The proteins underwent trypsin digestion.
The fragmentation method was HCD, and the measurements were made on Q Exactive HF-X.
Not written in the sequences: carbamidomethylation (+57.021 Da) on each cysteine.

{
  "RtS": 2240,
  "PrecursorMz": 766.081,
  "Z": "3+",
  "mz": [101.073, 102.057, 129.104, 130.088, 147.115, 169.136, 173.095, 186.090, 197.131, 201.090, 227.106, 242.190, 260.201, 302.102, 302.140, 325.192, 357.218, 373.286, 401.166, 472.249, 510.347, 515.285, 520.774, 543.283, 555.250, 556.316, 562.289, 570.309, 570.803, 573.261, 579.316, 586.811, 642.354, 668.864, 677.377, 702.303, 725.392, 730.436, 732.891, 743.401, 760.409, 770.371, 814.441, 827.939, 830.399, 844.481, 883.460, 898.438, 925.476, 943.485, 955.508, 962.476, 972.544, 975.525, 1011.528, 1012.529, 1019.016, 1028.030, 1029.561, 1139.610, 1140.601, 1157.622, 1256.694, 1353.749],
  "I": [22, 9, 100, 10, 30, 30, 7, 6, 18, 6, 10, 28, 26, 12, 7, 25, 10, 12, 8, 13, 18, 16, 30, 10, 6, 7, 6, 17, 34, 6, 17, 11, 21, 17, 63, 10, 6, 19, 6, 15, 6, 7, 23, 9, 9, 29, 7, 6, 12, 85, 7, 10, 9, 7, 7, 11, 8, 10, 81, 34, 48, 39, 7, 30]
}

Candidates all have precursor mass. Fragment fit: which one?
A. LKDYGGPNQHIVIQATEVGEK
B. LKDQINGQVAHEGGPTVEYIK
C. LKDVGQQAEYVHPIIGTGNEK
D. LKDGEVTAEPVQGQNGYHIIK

Option D. Match counts for b and y ions: 4 for A, 6 for B, 5 for C and 29 for D.

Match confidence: 99%
Annotated peaks: y1 147.12, y2 260.20, y3 373.29, y4 510.35, y6 730.44, y7 844.48, y8 972.54, y9 1029.56, y9^2 515.29, y10 1157.62, y10^2 579.32, y11 1256.69, y12 1353.75, y12^2 677.38, y15^2 827.94, y19^2 1028.03, b2 242.19, b3 357.22, b5 543.28, b6 642.35, b7 743.40, b8 814.44, b9 943.49, b9^2 472.25, b10^2 520.77, b11 1139.61, b11^2 570.31, b18^2 962.48, b19^2 1019.02, y1-H2O 129.10, y1-NH3 130.09, y8-NH3 955.51, y9-NH3 1012.53, y10-NH3 1140.60, y10-NH3^2 570.80, y12-NH3^2 668.86, y13-H2O^2 732.89, b7-H2O 725.39, b9-H2O 925.48, p-NH3^3 760.41, internal PV-CO 169.14, internal TA 173.10, internal QG 186.09, internal PV 197.13, internal AE 201.09, internal EP 227.11, internal DGE 302.10, internal TAE 302.14, internal PVQ 325.19, imm. Q 101.07, imm. E 102.06